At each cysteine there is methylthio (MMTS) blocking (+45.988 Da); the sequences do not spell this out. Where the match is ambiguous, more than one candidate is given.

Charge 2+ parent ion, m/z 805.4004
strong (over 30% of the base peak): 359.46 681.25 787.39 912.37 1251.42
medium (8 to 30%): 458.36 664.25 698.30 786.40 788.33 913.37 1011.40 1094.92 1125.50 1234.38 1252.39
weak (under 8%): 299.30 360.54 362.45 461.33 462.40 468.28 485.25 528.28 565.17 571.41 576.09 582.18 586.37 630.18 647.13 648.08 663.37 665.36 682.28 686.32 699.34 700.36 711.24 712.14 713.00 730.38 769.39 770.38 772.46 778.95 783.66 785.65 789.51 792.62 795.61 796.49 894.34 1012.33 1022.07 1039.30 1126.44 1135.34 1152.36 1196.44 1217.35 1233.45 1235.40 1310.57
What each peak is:
  359.46 y3
  458.36 y4
  571.41 y5
  912.37 y8
  1011.40 y9
  1125.50 y10
  1196.44 y11
  1310.57 y12
  485.25 b5
  698.30 b7
  1039.30 b10
  1152.36 b11
  1251.42 b12
  894.34 y8-H2O
  468.28 b5-NH3
  582.18 b6-NH3
  681.25 b7-NH3
  1135.34 b11-NH3
  1233.45 b12-H2O
  1234.38 b12-NH3
  360.54 y3 iso1
  699.34 b7 iso1
  913.37 y8 iso1
  1012.33 y9 iso1
  1126.44 y10 iso1
  1235.40 b12-NH3 iso1
  1252.39 b12 iso1
Matches:
1. NANNANVPDELVPSR, 0.99
Calculated mass: 1608.7856 Da | Precursor mass error: +0.4 ppm | Explained intensity: 66% | Cleavages seen: 8 of 14 | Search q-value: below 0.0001 | Protein match: Tyrosine--tRNA ligase (BEMITA_LOCUS8040, A0A9P0ADE3) | Species: Bemisia tabaci | Precursor neutral mass: 1608.786 Da

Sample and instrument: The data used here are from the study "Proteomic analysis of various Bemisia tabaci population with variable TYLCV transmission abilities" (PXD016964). The sample was prepared from Bemisia tabaci. The digesting enzyme was trypsin. These spectra were measured on LTQ Orbitrap Velos. Fragment tolerance: 0.5 m/z.